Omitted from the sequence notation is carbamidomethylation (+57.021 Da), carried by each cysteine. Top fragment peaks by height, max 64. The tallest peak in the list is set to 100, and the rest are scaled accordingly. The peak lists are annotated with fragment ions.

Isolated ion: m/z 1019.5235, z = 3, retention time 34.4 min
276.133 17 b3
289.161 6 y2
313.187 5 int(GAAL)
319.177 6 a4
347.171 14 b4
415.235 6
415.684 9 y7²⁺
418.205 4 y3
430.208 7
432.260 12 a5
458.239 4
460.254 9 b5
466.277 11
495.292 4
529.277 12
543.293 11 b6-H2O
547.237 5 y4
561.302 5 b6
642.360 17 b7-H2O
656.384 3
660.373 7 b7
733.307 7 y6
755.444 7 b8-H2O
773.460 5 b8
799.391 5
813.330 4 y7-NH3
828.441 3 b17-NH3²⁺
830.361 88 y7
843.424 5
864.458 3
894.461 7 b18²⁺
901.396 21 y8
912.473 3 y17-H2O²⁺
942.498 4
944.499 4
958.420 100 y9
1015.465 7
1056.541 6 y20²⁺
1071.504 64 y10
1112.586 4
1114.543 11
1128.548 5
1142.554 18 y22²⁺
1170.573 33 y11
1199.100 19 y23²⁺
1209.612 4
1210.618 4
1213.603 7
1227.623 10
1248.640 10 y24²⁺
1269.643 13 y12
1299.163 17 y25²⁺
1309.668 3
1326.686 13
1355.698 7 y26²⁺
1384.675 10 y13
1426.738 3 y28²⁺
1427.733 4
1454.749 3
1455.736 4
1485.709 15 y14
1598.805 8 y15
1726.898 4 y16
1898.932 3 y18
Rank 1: FGAALTVLGDVNGDKLTDVVIGAPGEEENR
Confidence: secure
PTMs: none; Molecular formula: C132H214N36O47; Calculated monoisotopic mass: 3055.5462 Da; Precursor error: +0.8 ppm; Intensity explained: 80%; Cleavages seen: 23 of 29; Protein match: Integrin alpha-X (ITGAX, P20702); Position in protein: 521-550; Order not shown by the fragments: F1-G2, G9-D10, V11-N12, G13-D14, G25-E26, N29-R30

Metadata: Sample: Homo sapiens. Sample details: material: extracellular vesicles from monocyte-derived macrophages. Enzyme: trypsin. How were the ions fragmented? By HCD.